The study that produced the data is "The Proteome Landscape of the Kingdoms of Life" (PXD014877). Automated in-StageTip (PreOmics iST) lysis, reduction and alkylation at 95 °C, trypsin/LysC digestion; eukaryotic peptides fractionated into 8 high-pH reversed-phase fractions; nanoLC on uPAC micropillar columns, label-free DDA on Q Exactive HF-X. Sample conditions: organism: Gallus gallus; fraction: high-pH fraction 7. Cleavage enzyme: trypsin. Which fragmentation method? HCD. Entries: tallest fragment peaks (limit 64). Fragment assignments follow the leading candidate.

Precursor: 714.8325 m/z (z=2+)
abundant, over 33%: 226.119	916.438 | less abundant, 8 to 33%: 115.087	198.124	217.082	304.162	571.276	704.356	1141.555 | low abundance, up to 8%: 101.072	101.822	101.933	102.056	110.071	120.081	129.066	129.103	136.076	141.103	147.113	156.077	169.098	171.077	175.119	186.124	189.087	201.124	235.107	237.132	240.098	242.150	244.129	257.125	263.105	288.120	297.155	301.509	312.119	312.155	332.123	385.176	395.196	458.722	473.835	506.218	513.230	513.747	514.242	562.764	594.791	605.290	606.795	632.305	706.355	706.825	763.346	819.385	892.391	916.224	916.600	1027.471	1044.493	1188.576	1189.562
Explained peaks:
y1: 175.119
y2: 304.162
y4: 506.218
y5: 605.290
y6: 704.356
y7: 819.385
y8: 916.438
y8(2+): 458.722
y9: 1044.493
y10: 1141.555
y10(2+): 571.276
y11(2+): 606.795
b2: 217.082
b3: 288.120
b4: 385.176
b5: 513.230
y9-17: 1027.471
y9-18(2+): 513.747
y9-17(2+): 514.242
y10-17(2+): 562.764
a2: 189.087
int(AP-28): 141.103
int(AP): 169.098
int(PQ-28): 198.124
int(PQ): 226.119
int(APQ): 297.155
int(PDV): 312.155
imm(Q): 101.072
imm(E): 102.056
ID: TDAPQPDVVSDER, probability 0.99
Modifications: none
Elemental formula: C58H93N17O25
Monoisotopic mass: 1427.6529 Da
Error: -1.7 ppm
Share of listed intensity explained: 80%
Stretches of unproven order: T1-D2, S10-D11